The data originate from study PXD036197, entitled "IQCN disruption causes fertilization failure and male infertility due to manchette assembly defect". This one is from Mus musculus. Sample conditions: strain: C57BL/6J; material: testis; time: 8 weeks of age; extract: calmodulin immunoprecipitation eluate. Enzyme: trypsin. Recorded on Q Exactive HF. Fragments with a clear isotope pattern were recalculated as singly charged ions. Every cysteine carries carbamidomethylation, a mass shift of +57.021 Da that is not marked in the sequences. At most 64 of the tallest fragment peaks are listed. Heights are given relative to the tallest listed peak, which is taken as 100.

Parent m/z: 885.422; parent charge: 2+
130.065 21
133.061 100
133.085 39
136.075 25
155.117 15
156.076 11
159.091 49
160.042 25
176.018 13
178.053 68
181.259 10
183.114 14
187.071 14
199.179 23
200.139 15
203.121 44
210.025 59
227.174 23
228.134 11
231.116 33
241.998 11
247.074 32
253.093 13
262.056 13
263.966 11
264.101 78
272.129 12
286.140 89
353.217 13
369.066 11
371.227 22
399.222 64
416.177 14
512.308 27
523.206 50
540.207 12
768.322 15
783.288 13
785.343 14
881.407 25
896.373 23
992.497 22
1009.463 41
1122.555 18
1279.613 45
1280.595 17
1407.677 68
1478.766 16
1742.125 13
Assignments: y1 +N (133.061) | y2 +M (264.101) | b3 +GDL (286.140) | b4 +I (399.222) | b5 +I (512.308) | b9 (992.497) | b12 +TGE (1279.613) | b13 +Q (1407.677) | y2-NH3 (247.074) | a4 (371.227) | int TGEQ (416.177)
Putative peptide: GDLIILDHDTGEQVMN (confidence 0.99)
Modifications: none
Share of listed intensity explained: 40%
Bonds covered: 8 of 15
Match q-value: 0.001
Cleavage: one end was not made by the enzyme